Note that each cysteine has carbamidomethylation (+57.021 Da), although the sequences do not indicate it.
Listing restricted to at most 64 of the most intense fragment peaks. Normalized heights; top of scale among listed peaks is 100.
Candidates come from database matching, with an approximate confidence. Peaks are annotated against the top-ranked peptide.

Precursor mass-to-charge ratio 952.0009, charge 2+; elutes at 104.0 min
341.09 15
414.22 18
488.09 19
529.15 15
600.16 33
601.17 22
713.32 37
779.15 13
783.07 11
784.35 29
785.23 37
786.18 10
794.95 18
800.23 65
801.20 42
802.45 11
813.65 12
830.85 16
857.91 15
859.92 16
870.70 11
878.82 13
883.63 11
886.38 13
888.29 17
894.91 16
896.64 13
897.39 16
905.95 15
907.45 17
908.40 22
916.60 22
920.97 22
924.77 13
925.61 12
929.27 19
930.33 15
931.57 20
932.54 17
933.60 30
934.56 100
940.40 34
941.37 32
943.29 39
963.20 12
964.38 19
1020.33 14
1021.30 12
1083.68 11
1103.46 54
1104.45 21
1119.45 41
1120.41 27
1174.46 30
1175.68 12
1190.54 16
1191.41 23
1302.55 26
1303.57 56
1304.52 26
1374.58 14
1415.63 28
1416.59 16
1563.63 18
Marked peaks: nothing assigned
Possible sequences: unassigned
Measured neutral mass: 1901.987 Da

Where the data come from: Origin (species): Escherichia coli. In vitro reduction of oxidized formylated substrate by MsrA or MsrB; peptides analysed on a 30 cm C18 nanoLC column with an Easy nLC-1200 coupled to an Orbitrap Fusion Lumos, positive mode, data-dependent acquisition with CID ion-trap MS2. Sample conditions: method: C18 nanoLC, Orbitrap Fusion Lumos, positive mode, DDA CID. The digestion used trypsin. These are CID spectra. Fragments were measured at unit resolution, so match them within 0.5 m/z.